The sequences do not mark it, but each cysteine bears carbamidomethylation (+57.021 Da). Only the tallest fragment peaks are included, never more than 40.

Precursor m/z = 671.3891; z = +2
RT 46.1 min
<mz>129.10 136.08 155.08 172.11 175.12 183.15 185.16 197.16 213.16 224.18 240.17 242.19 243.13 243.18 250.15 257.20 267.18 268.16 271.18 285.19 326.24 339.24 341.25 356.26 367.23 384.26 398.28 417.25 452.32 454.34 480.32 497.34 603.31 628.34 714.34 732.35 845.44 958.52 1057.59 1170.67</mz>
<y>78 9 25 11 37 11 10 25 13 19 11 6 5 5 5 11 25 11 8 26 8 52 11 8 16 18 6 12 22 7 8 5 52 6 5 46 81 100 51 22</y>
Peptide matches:
1. [+43.0058]-KLVILEGELER (99%)
PTMs: carbamylation on the N-terminus | Molecular formula: C59H104N16O19 | Cleavages seen: 8 of 10 | Order not fixed by the main ion series: G7-E8, L9-E10
Annotation: 958.52 y8, 845.44 y7, 603.31 y5, 1057.59 y9, 732.35 y6, 175.12 y1, 285.19 b2, 267.18 b2-H2O, 1170.67 y10, 384.26 b3, 367.23 b3-NH3, 213.16 int LV, 417.25 y3, 257.20 a2, 172.11 b1, 268.16 b2-NH3, 185.16 int LV-CO, 480.32 b4-NH3, 356.26 a3, 326.24 int LVI, 714.34 y6-H2O, 243.13 int LE, 497.34 b4

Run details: Source species: Homo sapiens. Sample details: material: lung tissue; clinical group: lung squamous cell carcinoma tumor; method: label-free LC-MS/MS, Q Exactive, basic reversed-phase fractionation; fraction: bRPLC fraction 01. The sample was digested using trypsin. The peptide ions were fragmented by HCD.